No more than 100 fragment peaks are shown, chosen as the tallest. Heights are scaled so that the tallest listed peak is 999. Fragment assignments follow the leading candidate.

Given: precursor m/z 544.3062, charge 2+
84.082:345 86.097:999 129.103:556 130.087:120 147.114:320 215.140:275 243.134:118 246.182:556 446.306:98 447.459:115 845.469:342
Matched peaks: immonium L/I at 86.097 | y2 at 246.182 | y1-H2O at 129.103 | immonium K-NH3 at 84.082 | y7 at 845.469 | y1 at 147.114 | a2 at 215.140 | y1-NH3 at 130.087 | b2 at 243.134
Suggested sequence: IEKENLDVK (90%)
Formula: C47H82N12O17; Explained intensity: 94%; Protein match: PH domain-containing protein DDB_G0275795 (DDB_G0275795, Q1ZXL0); Position in protein: 746-754; Order not shown by the fragments: I1-E2, K3-D7

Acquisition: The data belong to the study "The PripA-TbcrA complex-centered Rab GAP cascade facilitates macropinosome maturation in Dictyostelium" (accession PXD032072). The sample analysed here came from Dictyostelium discoideum. Protein cleavage by trypsin. MS/MS on Q Exactive, fragmentation by HCD.